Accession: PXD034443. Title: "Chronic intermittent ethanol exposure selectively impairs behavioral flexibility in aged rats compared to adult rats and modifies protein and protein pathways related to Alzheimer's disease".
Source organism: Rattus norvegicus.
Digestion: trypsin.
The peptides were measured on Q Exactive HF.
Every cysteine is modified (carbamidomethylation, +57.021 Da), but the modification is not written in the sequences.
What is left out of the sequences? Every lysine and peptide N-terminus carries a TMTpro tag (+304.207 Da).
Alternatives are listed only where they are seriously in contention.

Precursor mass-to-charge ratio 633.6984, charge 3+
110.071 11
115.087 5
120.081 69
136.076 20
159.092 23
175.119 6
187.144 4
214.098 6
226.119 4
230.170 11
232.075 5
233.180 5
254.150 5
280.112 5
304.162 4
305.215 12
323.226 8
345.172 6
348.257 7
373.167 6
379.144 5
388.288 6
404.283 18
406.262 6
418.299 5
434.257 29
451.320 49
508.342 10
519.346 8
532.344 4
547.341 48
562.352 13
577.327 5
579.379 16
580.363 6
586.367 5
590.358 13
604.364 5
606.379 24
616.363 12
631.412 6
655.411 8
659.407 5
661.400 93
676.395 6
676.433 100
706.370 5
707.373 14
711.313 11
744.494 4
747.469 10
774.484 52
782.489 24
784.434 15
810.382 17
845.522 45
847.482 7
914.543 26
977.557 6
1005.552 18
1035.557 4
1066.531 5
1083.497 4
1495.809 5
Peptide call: VWAIACFAPQK [very strong, 99%]
Modified residues: only the fixed ones; Theoretical neutral mass: 1898.0734 Da; Matched intensity: 56%; Backbone bonds with an ion: 10 of 10; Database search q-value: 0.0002; Species: Rattus norvegicus; Observed mass: 1898.073 Da
Peak identities:
120.081 → immonium F
159.092 → immonium W
226.119 → int. PQ
232.075 → int. AC
305.215 → whole tag
379.144 → int. ACF
404.283 → b1
451.320 → y1
562.352 → y2-NH3
579.379 → y2
590.358 → b2
659.407 → y3-NH3
661.400 → b3
676.433 → y3
747.469 → y4
774.484 → b4
845.522 → b5
977.557 → a6
1005.552 → b6
1495.809 → y10